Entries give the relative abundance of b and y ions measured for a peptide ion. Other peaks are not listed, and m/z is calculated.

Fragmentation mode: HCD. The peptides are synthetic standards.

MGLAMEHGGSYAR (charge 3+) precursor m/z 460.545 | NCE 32
175.119 30 y1
189.069 25 b2
246.156 4 y2
302.153 5 b3
374.180 63 y7++
409.219 3 y3
438.702 10 y8++
496.251 5 y4
504.222 26 y9++
539.740 42 y10++
553.273 16 y5
596.282 11 y11++
610.294 100 y6
624.793 40 y12++
747.353 60 y7
876.396 40 y8
1007.436 15 y9
1078.474 10 y10

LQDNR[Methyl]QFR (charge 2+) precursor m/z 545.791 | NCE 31
175.119 14 y1
242.150 11 b2
322.187 3 y2
357.177 1 b3
367.706 100 y5++
425.220 9 y6++
450.246 5 y3
489.249 6 y7++
769.395 2 b6
849.433 1 y6
916.464 7 b7

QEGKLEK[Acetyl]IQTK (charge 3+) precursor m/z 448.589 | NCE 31
147.113 48 y1
245.155 3 y4++
248.160 76 y2
330.208 10 y5++
376.219 53 y3
451.271 5 y7++
484.774 5 b8++
489.303 100 y4
515.319 13 y8++
543.830 73 y9++
556.309 4 b5
608.351 16 y10++
659.409 76 y5
685.352 66 b6
788.451 58 y6
901.535 52 y7

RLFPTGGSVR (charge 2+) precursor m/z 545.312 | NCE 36
175.119 100 y1
270.192 9 b2
274.187 3 y2
337.185 17 y7++
365.206 3 b7++
410.719 4 y8++
417.261 32 b3
418.241 4 y4
475.262 13 y5
576.310 11 y6
615.361 12 b5
672.383 7 b6
673.363 93 y7
729.404 25 b7
816.436 52 b8
820.431 70 y8
915.505 25 b9
933.515 67 y9

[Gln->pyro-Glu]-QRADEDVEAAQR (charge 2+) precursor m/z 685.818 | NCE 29
175.119 34 y1
268.140 35 b2
303.178 6 y2
339.178 7 b3
374.215 11 y3
445.252 54 y4
454.204 63 b4
463.696 5 b8++
499.215 5 b9++
534.733 3 b10++
574.294 24 y5
583.247 16 b5
673.363 100 y6
698.274 100 b6
788.390 30 y7
797.342 12 b7
917.432 50 y8
926.385 39 b8
997.422 15 b9
1032.459 7 y9
1068.459 16 b10
1103.496 21 y10
1196.518 19 b11

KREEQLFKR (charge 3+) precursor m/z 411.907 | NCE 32
175.119 53 y1
225.645 7 y3++
272.148 10 b4++
282.187 5 y4++
285.203 3 b2
303.214 35 y2
336.177 4 b5++
392.719 2 b6++
414.246 4 b3
450.282 100 y3
543.289 20 b4
553.309 8 y8++
563.366 40 y4
671.347 22 b5
691.425 4 y5
784.431 3 b6
820.468 1 y6
931.500 2 b7

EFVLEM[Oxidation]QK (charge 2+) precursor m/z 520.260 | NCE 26
147.113 3 y1
275.171 4 y2
277.118 27 b2
332.670 12 y5++
376.187 8 b3
382.205 13 y6++
422.207 24 y3
455.739 2 y7++
551.249 65 y4
664.333 100 y5
763.402 47 y6
910.470 2 y7

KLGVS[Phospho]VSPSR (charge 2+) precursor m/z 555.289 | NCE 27
175.119 26 y1
242.186 58 b2
262.151 7 y2
299.208 7 b3
359.204 40 y3
398.276 28 b4
446.236 56 y4
491.242 23 y9++
545.304 44 y5
664.343 9 b6
712.303 35 y6
751.375 12 b7
868.392 100 y8
981.477 42 y9

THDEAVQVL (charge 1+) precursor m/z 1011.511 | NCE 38
132.102 2 y1
239.114 100 b2
354.141 62 b3
483.183 52 b4
554.221 59 b5
653.289 20 b6
781.348 4 b7

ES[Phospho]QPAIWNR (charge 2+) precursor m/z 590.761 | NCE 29
175.119 8 y1
289.162 14 y2
378.711 37 y6++
475.241 68 y3
588.325 26 y4
659.362 16 y5
756.415 100 y6
884.474 2 y7

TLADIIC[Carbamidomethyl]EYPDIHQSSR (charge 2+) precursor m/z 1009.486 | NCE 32
175.119 10 y1
215.139 56 b2
262.151 5 y2
286.176 15 b3
349.183 18 y3
401.203 91 b4
470.236 4 y8++
477.242 19 y4
514.287 37 b5
551.767 3 y9++
614.300 35 y5
627.371 7 b6
696.304 6 y11++
727.385 52 y6
752.846 5 y12++
787.402 1 b7
809.388 2 y13++
842.411 6 y7
866.902 1 y14++
902.420 3 y15++
916.444 2 b8
922.430 6 b16++
939.464 100 y8
1079.508 2 b9
1102.528 42 y9
1231.570 27 y10
1391.601 73 y11
1504.685 41 y12
1541.730 2 b13
1617.769 5 y13
1732.796 3 y14
1803.833 3 y15

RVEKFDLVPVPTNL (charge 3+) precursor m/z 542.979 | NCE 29
132.102 17 y1
246.145 25 y2
347.193 3 y3
385.219 4 b3
388.208 5 b6++
444.245 23 y4
444.751 5 b7++
494.285 30 b8++
513.314 3 b4
542.811 66 b9++
543.314 19 y5
592.345 100 b10++
640.366 2 y6
640.872 2 b11++
660.383 2 b5
691.396 6 b12++
739.435 2 y7
748.417 4 b13++
775.410 4 b6
888.494 2 b7
987.562 21 b8
1084.615 3 b9
1183.683 10 b10

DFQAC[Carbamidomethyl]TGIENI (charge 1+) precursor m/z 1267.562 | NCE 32
246.145 9 y2
263.103 26 b2
391.161 100 b3
462.198 91 b4
622.229 19 b5
646.341 9 y6
723.277 9 b6
780.298 22 b7
806.371 4 y7
893.382 8 b8
1022.425 4 b9

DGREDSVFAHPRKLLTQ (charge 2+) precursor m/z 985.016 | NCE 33
147.076 12 y1
248.124 3 y2
329.157 5 b3
458.199 9 b4
573.226 44 b5
660.258 3 b6
684.326 4 b12++
748.374 7 b13++
804.916 5 b14++
855.541 18 y7
861.458 7 b15++
911.982 13 b16++
927.503 100 y16++
977.432 5 b9
992.600 7 y8
1063.637 5 y9
1114.491 11 b10
1210.705 6 y10
1396.806 14 y12